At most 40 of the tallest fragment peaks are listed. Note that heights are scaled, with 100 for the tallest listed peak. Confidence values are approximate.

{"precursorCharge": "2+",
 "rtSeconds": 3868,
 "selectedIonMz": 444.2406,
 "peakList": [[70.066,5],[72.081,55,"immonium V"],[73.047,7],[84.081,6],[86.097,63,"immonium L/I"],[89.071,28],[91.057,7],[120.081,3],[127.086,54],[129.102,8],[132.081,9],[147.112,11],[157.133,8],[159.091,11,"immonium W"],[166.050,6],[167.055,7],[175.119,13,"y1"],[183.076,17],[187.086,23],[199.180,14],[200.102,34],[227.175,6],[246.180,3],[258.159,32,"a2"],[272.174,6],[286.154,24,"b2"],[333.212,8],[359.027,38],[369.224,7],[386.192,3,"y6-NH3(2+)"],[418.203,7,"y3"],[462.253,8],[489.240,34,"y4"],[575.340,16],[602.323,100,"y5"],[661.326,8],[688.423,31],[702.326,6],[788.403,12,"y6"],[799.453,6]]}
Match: VWLANER
Estimated confidence: near certain
Could also be: none
PTMs: none | Molecular formula: C40H62N12O11 | Calculated monoisotopic mass: 886.4661 Da | Intensity explained: 48% | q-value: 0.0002 | Observed mass: 886.467 Da
Likely interfering peptide: AQLLESVK, charge 2, m/z 444.26; its peaks: 147.112 y1, 200.102 b2, 246.180 y2, 333.212 y3, 462.253 y4, 575.340 y5, 688.423 y6

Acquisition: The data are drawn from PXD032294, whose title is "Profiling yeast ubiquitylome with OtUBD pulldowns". The sample was obtained from Saccharomyces cerevisiae. Cleaved with trypsin. Note that the instrument was Q Exactive.